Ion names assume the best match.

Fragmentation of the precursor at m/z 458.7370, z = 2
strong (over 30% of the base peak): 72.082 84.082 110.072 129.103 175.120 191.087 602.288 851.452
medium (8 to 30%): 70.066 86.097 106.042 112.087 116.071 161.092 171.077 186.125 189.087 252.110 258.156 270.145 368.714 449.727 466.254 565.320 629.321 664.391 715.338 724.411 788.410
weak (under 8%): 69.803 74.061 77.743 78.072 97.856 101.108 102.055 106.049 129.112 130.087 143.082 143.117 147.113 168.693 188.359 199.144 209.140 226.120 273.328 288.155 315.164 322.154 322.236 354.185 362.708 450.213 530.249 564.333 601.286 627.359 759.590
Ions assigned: y1 +R 175.120 | y2 +M[Oxidation] 322.154 | y4 +AH 530.249 | y5 +V 629.321 | y5++ 315.164 | b2 +ST 189.087 | b3 +V 288.155 | y2-CH4SO 258.156 | y4-CH4SO 466.254 | y5-CH4SO 565.320 | y6-CH4SO 664.391 | b2-H2O 171.077 | b3-H2O 270.145 | a2 161.092 | precursor-H2O++ 449.727 | immonium V 72.082 | immonium T 74.061 | immonium H 110.072 | immonium R-NH3 112.087 | immonium R 129.112
Best candidate: STVVAHM[Oxidation]R (98%)
Mods: oxidation on M7; Monoisotopic mass: 915.4596 Da; Mass error: -0.2 ppm; Intensity explained: 41%; Cleavages seen: 5 of 7; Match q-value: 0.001; Protein: Guanylate kinase (gmk, A0ABY3ZAW0); Position in protein: 31-38; Observed mass: 915.459 Da

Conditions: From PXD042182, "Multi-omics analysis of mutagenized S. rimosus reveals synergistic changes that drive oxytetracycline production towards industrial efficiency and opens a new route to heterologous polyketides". The sample is from Streptomyces rimosus subsp. rimosus. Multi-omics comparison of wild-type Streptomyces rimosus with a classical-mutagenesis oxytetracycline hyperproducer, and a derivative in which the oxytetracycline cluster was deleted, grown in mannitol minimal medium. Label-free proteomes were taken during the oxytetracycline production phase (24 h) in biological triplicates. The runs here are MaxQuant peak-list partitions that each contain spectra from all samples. Conditions of this sample: material: cells. Enzyme: trypsin. Instrument = Q Exactive HF. Peaks come from MaxQuant's processed lists, in which most multiply charged fragments are given as 1+.